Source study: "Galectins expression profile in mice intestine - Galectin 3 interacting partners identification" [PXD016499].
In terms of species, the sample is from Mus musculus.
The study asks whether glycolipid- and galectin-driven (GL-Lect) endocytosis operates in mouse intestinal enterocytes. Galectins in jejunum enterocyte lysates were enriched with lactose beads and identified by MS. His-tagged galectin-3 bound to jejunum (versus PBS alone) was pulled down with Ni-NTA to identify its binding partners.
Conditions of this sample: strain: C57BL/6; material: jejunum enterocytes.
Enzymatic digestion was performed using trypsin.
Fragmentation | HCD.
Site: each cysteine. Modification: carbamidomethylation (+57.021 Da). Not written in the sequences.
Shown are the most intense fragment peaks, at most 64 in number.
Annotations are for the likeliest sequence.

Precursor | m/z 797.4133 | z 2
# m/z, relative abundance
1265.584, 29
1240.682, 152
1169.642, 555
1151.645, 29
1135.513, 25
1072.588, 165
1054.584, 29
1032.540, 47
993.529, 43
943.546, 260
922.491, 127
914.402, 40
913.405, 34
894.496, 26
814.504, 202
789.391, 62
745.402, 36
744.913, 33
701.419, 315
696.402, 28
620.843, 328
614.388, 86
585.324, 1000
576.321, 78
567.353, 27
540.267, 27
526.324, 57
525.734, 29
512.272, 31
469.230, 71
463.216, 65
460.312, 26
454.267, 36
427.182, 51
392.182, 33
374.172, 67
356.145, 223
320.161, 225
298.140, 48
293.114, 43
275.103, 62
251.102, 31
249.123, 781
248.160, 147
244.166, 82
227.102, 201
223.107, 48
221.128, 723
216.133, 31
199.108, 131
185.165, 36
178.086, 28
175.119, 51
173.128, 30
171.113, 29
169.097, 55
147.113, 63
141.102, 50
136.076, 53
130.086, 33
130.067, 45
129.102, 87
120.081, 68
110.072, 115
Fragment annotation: 147.113 -> y1, 244.166 -> y2, 745.402 -> y7, 1032.540 -> y9, 293.114 -> b2, 392.182 -> b3, 463.216 -> b4, 129.102 -> y1-H2O, 130.086 -> y1-NH3, 275.103 -> b2-H2O, 374.172 -> b3-H2O, 178.086 -> a1, 110.072 -> imm H, 136.076 -> imm Y
Leading candidate: (ac)-YSVAVTWGGHHIPK (confidence 0.40); none of these (confidence 0.60)
Neutral mass: 1592.812 Da